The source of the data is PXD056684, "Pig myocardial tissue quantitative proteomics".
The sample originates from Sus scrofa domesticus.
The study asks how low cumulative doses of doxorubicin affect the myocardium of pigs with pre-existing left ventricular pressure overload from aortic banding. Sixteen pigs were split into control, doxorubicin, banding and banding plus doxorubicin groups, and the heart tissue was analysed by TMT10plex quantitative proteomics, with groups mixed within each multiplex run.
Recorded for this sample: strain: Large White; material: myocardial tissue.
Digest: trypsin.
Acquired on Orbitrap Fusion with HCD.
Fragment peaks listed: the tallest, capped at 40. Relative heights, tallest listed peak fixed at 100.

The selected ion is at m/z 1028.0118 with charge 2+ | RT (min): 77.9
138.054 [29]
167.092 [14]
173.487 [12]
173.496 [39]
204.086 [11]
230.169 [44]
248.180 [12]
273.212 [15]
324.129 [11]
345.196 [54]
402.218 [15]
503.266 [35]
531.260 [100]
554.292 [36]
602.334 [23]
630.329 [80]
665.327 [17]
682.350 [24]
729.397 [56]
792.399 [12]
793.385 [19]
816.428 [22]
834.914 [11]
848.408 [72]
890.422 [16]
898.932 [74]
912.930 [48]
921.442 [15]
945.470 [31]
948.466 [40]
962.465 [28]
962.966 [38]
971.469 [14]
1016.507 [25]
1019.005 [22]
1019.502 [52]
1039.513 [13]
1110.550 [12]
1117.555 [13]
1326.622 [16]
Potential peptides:
1. [+229.1629]-DGEVVSEATQQQH[+57.0215]EVL (confidence 75%)
2. other (confidence 25%)
Peaks accounted for: b3+ (531.260); b4+ (630.329); b13++ (848.408); b5+ (729.397); b1+ (345.196); parent-NH3++ (1019.502); b14++ (912.930); cleaved tag (230.169); b15++ M+1 (962.966); y4+ (554.292); a3+ (503.266); b7+ (945.470); b15++ (962.465); b8+ (1016.507); y5+ (682.350); a4+ (602.334); b6+ (816.428); parent-H2O++ (1019.005); y6-NH3+ (793.385); y5-NH3+ (665.327); y11+ (1326.622); y7-NH3+ (921.442); b2+ (402.218); y8+ (1039.513); b9+ (1117.555); y6-H2O+ (792.399); y9+ (1110.550); int. H[+57.0215]E (324.129)